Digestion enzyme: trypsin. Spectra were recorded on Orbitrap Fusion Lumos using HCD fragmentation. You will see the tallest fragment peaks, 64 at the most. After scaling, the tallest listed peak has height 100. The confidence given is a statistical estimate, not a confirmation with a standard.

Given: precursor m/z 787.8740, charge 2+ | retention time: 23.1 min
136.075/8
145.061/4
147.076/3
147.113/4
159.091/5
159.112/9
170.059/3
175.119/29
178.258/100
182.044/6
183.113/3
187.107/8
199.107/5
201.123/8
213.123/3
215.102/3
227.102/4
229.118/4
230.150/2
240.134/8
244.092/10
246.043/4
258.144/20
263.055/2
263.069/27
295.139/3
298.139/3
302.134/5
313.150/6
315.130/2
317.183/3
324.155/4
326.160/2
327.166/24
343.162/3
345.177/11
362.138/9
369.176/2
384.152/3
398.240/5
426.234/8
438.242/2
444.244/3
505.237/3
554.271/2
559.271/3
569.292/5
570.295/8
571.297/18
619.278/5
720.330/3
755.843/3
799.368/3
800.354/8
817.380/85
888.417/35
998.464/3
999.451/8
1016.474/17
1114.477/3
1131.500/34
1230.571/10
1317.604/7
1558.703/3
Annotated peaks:
- b2, 145.061
- internal-SV-CO, 159.112
- y1, 175.119
- internal-LS-H2O, 183.113
- internal-SV, 187.107
- internal-PT, 199.107
- internal-LS, 201.123
- internal-VD, 215.102
- a3, 230.150
- b3-H2O, 240.134
- internal-DQ, 244.092
- b3, 258.144
- internal-PTN-H2O, 295.139
- internal-SVD, 302.134
- internal-PTN, 313.150
- internal-DQA, 315.130
- a4, 317.183
- b4-H2O, 327.166
- internal-VDQ, 343.162
- b4, 345.177
- b5-H2O, 426.234
- b5, 444.244
- y4, 505.237
- b6, 559.271
- y5, 619.278
- y6, 720.330
- y7-H2O, 799.368
- y7-NH3, 800.354
- y7, 817.380
- y8, 888.417
- y9-H2O, 998.464
- y9-NH3, 999.451
- y9, 1016.474
- y10-NH3, 1114.477
- y10, 1131.500
- y11, 1230.571
- y12, 1317.604
Top hit: SGLSVDQAPTNNTDR
Confidence: almost certain, 99%
Other contenders: none in contention
Molecular formula: C62H103N21O27
Error: +0.1 ppm
Bonds covered: 11 of 14
Observed mass: 1573.733 Da
Stretches of unproven order: S1-G2, N12-D14